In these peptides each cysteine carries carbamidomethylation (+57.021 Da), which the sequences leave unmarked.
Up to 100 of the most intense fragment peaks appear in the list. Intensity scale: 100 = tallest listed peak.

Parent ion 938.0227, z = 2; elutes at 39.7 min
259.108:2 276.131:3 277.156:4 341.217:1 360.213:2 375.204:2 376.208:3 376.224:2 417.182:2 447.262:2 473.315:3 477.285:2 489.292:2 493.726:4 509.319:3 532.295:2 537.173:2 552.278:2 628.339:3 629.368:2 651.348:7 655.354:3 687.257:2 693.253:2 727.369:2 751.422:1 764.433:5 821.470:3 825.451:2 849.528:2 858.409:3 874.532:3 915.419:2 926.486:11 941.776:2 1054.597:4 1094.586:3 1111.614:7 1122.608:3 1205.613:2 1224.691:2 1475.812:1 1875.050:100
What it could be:
#1 FQVLYLGKPVESLEPR	0.90
Modified residues: none
Monoisotopic mass: 1874.0302 Da
Precursor error: +0.4 ppm
Matched intensity: 24%
Backbone bonds with an ion: 6 of 15
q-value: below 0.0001
Protein's organism: Caulobacter vibrioides
Observed mass: 1874.031 Da
Residues the ladder does not order: F1-Q2, L4-Y5, P9-R16
Peak annotations:
259.11 → b(2)-NH3
276.13 → b(2)
341.22 → internal QVL
375.20 → b(3)
376.22 → internal VLY
447.26 → internal LYLG
651.35 → b(5)
764.43 → b(6)
821.47 → b(7)
926.49 → y(8)
1054.60 → y(9)
1094.59 → y(10)-NH3
1111.61 → y(10)
1224.69 → y(11)

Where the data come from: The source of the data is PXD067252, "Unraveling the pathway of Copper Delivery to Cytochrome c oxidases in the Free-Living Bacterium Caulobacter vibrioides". The sample originates from Caulobacter vibrioides NA1000. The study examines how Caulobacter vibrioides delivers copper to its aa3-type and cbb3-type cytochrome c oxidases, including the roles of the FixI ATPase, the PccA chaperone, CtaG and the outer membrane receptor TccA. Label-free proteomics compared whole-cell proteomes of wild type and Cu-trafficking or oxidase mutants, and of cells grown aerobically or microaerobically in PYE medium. Recorded for this sample: strain: NA1000; material: whole cells. The enzyme used for digestion was trypsin. The peptides were measured on timsTOF Pro.